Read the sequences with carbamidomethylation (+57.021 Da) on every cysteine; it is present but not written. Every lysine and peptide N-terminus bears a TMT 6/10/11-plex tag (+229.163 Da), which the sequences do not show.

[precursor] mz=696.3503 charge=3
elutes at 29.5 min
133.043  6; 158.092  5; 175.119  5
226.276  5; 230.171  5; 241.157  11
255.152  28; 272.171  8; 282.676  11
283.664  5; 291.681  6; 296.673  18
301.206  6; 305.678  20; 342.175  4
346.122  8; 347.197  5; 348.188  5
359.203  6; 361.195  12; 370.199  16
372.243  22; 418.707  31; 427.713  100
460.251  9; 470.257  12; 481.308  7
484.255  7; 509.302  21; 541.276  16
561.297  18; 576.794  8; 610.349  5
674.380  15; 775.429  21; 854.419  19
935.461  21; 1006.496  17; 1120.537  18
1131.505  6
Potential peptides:
* AAHTEDINACTLTTSPR	secure
Precursor error: -1.2 ppm
Share of listed intensity explained: 88%
Cleavages seen: 16 of 16
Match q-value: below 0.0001
Species: Homo sapiens
Matched peaks:
427.713,b6++
418.707,b6-H2O++
255.152,b3++
372.243,b2
509.302,b3
775.429,y7
935.461,y8
305.678,b4++
854.419,b6
561.297,y5
296.673,b4-H2O++
1120.537,y10
1006.496,y9
370.199,b5++
541.276,b8++
674.380,y6
361.195,b5-H2O++
460.251,y4
346.122,int TED
576.794,b9++
272.171,y2
484.255,b7++
481.308,a3
301.206,b1
133.043,imm(C(cam))
359.203,y3
158.092,y1-NH3
230.171,tag ion
610.349,b4
175.119,y1
342.175,y3-NH3

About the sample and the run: The material is from Homo sapiens. Conditions of this sample: strain: SaOS-2; material: osteosarcoma cells; tmt mix: MST4 overexpression and empty vector control, three replicates each. Digestion: trypsin. Instrument and fragmentation method: Orbitrap Fusion, HCD.